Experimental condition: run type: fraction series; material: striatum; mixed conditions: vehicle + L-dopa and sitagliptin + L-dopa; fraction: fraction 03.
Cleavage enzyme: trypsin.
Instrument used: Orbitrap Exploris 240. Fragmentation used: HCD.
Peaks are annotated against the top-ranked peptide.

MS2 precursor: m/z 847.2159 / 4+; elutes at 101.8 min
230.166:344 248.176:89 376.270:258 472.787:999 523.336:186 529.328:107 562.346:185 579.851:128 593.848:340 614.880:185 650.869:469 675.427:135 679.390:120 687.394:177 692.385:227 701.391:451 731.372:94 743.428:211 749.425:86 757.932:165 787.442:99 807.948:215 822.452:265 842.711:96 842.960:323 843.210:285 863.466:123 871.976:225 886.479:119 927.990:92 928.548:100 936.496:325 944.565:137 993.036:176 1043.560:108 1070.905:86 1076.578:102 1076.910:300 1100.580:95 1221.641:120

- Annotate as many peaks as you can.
  - y1, 376.270
- y2, 562.346
- y3, 675.427
- y8^2, 614.880
- y10^2, 743.428
- y11^2, 807.948
- y12^2, 871.976
- y13^2, 936.496
- y14^2, 993.036
- y15^2, 1043.560
- y16^2, 1100.580
- y18^2, 1221.641
- b4, 944.565
- b4^2, 472.787
- b5^2, 529.328
- b6^2, 593.848
- b7^2, 650.869
- b8^2, 701.391
- b9^2, 757.932
- b10^2, 822.452
- b11^2, 886.479
- y5-NH3, 928.548
- y12-NH3^2, 863.466
- y13-NH3^2, 927.990
- b8-H2O^2, 692.385
- b9-NH3^2, 749.425
- precursor-H2O^4, 842.711
- precursor-NH3^4, 842.960
- tag ion, 230.166
- precursor-NH3^4 isotope, 843.210

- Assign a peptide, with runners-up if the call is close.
  [TMT6plex]-EK[TMT6plex]IDLENTLEQEQEALVNRLWK[TMT6plex] [firm]